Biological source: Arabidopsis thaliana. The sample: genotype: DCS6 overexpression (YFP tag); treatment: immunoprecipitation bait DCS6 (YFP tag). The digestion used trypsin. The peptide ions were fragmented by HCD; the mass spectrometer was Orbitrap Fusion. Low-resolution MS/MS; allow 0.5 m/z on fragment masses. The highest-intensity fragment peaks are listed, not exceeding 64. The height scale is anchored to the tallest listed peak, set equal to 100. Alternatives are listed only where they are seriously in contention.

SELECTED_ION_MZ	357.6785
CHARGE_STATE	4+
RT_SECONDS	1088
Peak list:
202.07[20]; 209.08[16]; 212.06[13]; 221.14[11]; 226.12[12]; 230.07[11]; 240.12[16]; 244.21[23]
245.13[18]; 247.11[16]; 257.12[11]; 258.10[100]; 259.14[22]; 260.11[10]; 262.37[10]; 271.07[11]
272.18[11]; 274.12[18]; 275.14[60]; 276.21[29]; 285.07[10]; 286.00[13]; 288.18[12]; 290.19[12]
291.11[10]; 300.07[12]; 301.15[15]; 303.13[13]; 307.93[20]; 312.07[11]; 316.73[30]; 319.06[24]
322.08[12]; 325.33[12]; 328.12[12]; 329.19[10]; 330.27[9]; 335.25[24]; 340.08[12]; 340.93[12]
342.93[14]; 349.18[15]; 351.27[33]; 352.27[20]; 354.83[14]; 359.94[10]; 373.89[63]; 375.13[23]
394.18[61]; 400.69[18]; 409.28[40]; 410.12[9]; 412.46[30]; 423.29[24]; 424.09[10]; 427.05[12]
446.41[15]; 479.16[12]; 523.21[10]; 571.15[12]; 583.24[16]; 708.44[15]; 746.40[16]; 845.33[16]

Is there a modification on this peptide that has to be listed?
No.

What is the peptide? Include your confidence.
{"HHHYGNVHAVEK": "secure"}

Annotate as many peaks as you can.
247.11 is a2 | 257.12 is b2-18 | 275.14 is b2 | 288.18 is b4^2 | 316.73 is b5^2 | 373.89 is b6^2 | 394.18 is b3-18 | 423.29 is b7^2 | 446.41 is y4 | 583.24 is y5 | 746.40 is b6 | 845.33 is b7